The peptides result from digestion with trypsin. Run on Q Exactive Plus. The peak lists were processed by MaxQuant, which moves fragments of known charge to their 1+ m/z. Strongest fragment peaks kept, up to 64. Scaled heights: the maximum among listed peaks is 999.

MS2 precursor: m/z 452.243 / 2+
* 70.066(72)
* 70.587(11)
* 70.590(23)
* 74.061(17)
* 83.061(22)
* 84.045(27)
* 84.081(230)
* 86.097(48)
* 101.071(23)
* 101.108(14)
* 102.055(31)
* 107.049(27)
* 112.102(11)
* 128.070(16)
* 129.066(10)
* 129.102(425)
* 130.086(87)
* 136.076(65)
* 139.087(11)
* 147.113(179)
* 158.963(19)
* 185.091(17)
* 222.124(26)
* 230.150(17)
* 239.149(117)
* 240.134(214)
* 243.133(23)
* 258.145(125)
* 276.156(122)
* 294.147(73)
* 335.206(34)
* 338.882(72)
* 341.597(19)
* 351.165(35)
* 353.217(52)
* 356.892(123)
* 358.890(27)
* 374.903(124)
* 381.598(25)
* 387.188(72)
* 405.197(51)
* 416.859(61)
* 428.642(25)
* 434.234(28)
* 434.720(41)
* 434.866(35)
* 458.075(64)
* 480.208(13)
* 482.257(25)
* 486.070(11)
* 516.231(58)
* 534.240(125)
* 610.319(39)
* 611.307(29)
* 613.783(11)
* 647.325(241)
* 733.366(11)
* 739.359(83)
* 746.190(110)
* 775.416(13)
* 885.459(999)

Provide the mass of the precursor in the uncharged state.
M = (m/z − 1.00728) × 2 = 902.471 Da.

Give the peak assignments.
y1 = 147.11, y2 = 276.16, y3 = 405.20, y4 = 534.24, y5 = 647.33, y6 = 775.42, y1-H2O = 129.10, y1-NH3 = 130.09, y2-H2O = 258.15, y3-H2O = 387.19, y4-H2O = 516.23, b2-H2O = 239.15, b2-NH3 = 240.13, b3-NH3 = 353.22, b4-NH3 = 482.26, b5-H2O = 610.32, b5-NH3 = 611.31, b6-H2O = 739.36, a1 = 101.07, immonium E-H2O = 84.05, immonium K-NH3 = 84.08, immonium L/I = 86.10, immonium K = 101.11, immonium E = 102.06

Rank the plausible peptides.
QKIEEEK
Chance of being right: 99%

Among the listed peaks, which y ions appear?
y1, y2, y3, y4, y5 and y6.